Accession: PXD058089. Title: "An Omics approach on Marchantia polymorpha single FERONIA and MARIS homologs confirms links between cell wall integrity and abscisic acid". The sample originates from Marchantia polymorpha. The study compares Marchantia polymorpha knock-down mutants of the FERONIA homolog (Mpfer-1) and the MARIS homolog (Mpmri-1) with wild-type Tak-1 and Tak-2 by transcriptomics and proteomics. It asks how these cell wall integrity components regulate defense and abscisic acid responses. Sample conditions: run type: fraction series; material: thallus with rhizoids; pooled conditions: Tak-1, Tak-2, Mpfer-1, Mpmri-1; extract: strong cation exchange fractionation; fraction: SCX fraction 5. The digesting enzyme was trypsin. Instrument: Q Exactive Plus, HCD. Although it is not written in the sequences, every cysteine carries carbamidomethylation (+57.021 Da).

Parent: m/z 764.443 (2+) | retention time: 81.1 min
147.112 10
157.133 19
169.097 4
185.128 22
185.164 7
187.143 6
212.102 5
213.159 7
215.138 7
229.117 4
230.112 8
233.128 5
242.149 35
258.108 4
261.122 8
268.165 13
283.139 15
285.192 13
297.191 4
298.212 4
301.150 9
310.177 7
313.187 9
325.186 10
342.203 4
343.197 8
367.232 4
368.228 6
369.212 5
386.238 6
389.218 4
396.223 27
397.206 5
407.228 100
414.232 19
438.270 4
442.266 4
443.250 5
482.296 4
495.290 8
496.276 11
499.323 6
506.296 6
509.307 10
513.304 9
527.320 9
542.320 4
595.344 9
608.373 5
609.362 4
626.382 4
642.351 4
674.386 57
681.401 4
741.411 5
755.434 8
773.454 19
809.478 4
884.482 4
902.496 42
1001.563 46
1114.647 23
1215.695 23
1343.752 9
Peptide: IAGATLVEVPAVPYK, 0.99
PTMs: none; Formula: C72H118N16O20; Calculated monoisotopic mass: 1526.8708 Da; Bond coverage: 12 of 14; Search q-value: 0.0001; Stretches of unproven order: I1-A2, P10-A11
Assignments:
y1 147.112
y2 310.177
y3 407.228
y4 506.296
y6 674.386
y7 773.454
y8 902.496
y9 1001.563
y10 1114.647
y11 1215.695
y13 1343.752
b2 185.128
b3 242.149
b4 313.187
b5 414.232
b6 527.320
b7 626.382
b8 755.434
y3-H2O 389.218
y8-H2O 884.482
b5-H2O 396.223
b6-H2O 509.307
b7-H2O 608.373
a2 157.133
a4 285.192
a5 386.238
a6 499.323
internal-PA 169.097
internal-LV-CO 185.164
internal-TL-CO 187.143
internal-GAT-H2O 212.102
internal-LV 213.159
internal-TL 215.138
internal-VE 229.117
internal-GAT 230.112
internal-PY-CO 233.128
internal-PY 261.122
internal-VPA 268.165
internal-AGAT 301.150
internal-LVE 342.203
internal-GATL 343.197
internal-VPAV 367.232
internal-EVPA 397.206
internal-TLVE 443.250